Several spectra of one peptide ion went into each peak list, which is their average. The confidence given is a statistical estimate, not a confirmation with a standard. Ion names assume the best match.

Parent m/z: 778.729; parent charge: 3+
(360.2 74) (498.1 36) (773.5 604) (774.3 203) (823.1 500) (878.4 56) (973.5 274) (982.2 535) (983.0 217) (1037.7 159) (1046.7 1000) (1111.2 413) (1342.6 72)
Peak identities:
  1046.7 y18++
  773.5 y13++
  982.2 y17++
  823.1 y14++
  1111.2 y19++
  1037.7 y18-H2O++
  360.2 y3
  1342.6 y11-NH3
  878.4 y7
Proposed peptides:
  IEEGNFVSVPLRDEFLENAR (strong)
PTMs: none
Formula: C103H160N28O34
Monoisotopic mass: 2333.1652 Da
Share of listed intensity explained: 82%
Bond coverage: 7 of 19
Order not fixed by the main ion series: G4-F6, S8-D13, E14-E17, N18-R20

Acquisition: The sample was obtained from Zea mays. Fragmented using HCD. Expect fragment mass errors of up to 0.5 m/z.